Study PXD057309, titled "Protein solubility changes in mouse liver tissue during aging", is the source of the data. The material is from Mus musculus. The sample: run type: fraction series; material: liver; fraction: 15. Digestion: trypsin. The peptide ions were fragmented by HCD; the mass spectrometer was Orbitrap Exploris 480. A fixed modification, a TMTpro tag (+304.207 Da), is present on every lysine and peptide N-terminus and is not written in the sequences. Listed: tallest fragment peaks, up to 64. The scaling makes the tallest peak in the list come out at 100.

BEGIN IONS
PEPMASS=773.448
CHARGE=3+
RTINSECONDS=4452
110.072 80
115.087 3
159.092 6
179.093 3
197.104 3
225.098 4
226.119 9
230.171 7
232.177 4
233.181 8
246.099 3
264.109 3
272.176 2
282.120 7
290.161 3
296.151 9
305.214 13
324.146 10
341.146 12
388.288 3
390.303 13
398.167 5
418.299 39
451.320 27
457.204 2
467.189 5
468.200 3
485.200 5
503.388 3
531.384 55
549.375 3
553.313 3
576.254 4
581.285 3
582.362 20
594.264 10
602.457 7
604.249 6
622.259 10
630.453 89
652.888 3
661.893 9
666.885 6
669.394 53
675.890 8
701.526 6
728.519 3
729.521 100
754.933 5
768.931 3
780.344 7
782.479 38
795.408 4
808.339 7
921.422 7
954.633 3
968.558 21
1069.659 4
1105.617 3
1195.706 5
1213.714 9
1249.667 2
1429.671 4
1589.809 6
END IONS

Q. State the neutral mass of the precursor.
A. Subtract 1.00728 from the m/z and multiply the result by 3: 2317.322 Da.

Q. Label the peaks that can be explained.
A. 451.320 (y_1 +K), 582.362 (y_2 +M), 669.394 (y_3 +S), 782.479 (y_4 +L), 968.558 (y_5 +W), 1105.617 (y_6 +H), 553.313 (y_6^2), 1249.667 (y_8 +GS), 1589.809 (y_11 +PQD), 795.408 (y_11^2), 418.299 (b_1 +L), 531.384 (b_2 +L), 630.453 (b_3 +V), 729.521 (b_4 +V), 954.633 (b_6 +PQ), 1069.659 (b_7 +D), 1213.714 (b_9 +GS), 675.890 (b_10^2 +H), 768.931 (b_11^2 +W), 1195.706 (b_9-H2O), 666.885 (b_10-H2O^2), 390.303 (a_1), 503.388 (a_2), 602.457 (a_3), 701.526 (a_4), 197.104 (SH-CO internal), 225.098 (SH internal), 226.119 (PQ internal), 264.109 (GSH-H2O internal), 282.120 (GSH internal), 296.151 (HW-CO internal), 324.146 (HW internal), 341.146 (PQD internal), 398.167 (PQDG internal), 468.200 (GSHW internal), 485.200 (PQDGS internal), 622.259 (PQDGSH internal), 110.072 (imm(H)), 159.092 (imm(W)), 305.214 (intact tag)

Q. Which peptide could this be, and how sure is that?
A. LLVVPQDGSHWLSMK, 99%

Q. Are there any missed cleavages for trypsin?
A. No missed sites.

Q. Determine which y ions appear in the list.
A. y1, y2, y3, y4, y5, y6, y8 and y11.

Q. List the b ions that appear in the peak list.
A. b1, b2, b3, b4, b6, b7, b9, b10 and b11.